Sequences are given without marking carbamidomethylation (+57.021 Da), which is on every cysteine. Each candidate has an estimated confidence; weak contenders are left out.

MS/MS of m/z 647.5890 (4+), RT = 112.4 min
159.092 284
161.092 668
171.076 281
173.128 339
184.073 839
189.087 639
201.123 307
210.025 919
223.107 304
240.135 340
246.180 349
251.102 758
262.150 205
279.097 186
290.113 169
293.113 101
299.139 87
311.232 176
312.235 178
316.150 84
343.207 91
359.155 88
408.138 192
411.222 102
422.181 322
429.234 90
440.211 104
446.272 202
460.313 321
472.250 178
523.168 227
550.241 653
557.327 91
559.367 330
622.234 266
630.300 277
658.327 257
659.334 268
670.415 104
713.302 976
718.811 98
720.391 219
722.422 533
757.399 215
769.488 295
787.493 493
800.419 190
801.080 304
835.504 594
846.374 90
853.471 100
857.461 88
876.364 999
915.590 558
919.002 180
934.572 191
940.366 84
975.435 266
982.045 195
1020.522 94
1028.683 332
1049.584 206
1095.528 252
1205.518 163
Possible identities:
#1 STGSYEKEMDGSSSLIKDIVTLVK: probable
PTMs: none
Molecular formula: C111H187N27O41S
Calculated monoisotopic mass: 2586.3098 Da
Mass error: +6.6 ppm
Matched intensity: 24%
Backbone bonds with an ion: 8 of 23
From protein: Complement component C8 alpha chain (c8a, A0A1S3LZ65)
Order not shown by the fragments: S1-T2, G3-E6, K7-E8, M9-L15, D18-V20, T21-L22, V23-K24
Peaks accounted for:
161.092	a2
171.076	b2-H2O
189.087	b2
246.180	y2
429.234	int(DIVT)
460.313	y4
769.488	y7-H2O
787.493	y7
800.419	y22+++
853.471	y16++
915.590	y8
982.045	y18++
1028.683	y9
Looks chimeric with: FSDIGEDSVMVVWEAPR, 3+, precursor 646.31. Ions: y3 343.207, y4 472.250, y5 658.327, y6 757.399

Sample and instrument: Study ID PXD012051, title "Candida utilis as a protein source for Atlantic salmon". This one is from Salmo salar. Conditions of this sample: material: blood plasma. Cleaved with trypsin. For these measurements the instrument was Q Exactive.